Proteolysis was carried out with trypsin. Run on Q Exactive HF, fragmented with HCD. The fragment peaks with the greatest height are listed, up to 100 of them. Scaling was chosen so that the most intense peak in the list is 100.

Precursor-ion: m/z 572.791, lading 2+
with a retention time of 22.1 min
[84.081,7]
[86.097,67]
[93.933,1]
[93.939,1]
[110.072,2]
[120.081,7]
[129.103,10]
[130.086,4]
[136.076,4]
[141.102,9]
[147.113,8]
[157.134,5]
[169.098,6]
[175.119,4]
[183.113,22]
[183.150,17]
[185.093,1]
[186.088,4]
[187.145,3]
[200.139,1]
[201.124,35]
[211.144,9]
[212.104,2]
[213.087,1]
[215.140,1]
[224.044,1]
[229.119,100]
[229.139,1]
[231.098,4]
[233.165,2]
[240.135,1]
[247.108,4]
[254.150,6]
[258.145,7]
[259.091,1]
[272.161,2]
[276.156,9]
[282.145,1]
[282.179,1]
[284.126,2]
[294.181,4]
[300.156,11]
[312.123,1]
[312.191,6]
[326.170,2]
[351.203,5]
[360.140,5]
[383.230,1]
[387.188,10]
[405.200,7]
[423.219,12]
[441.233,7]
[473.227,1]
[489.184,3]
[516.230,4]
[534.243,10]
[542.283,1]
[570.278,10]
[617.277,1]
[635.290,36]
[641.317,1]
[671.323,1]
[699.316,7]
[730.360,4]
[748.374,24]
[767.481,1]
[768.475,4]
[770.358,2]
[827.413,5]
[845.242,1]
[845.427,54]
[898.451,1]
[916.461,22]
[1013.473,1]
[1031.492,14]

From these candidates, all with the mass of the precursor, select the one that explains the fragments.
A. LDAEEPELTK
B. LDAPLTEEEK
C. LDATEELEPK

The peptide is LDAPLTEEEK (B). Count the b and y ions that match: 7 for A, 12 for B and 7 for C.

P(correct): 99%
Annotation: y1 (147.113); y2 (276.156); y3 (405.200); y4 (534.243); y5 (635.290); y6 (748.374); y7 (845.427); y7 2+ (423.219); y8 (916.461); y9 (1031.492); b2 (229.119); b3 (300.156); y1-H2O (129.103); y1-NH3 (130.086); y2-H2O (258.145); y3-H2O (387.188); y4-H2O (516.230); y5-H2O (617.277); y6-H2O (730.360); y7-H2O (827.413); y8-H2O (898.451); y9-H2O (1013.473); b3-H2O (282.145); a2 (201.124); a3 (272.161); internal-AP-CO (141.102); internal-AP (169.098); internal-PL-CO (183.150); internal-LT-CO (187.145); internal-PL (211.144); internal-TE-H2O (213.087); internal-LT (215.140); internal-TE (231.098); internal-EE (259.091); internal-DAP (284.126); internal-PLT-H2O (294.181); internal-PLT (312.191); internal-TEE (360.140); internal-APLT (383.230); internal-PLTE (441.233); internal-LTEE (473.227); internal-TEEE (489.184); internal-PLTEE (570.278); imm(K-NH3) (84.081); imm(L/I) (86.097)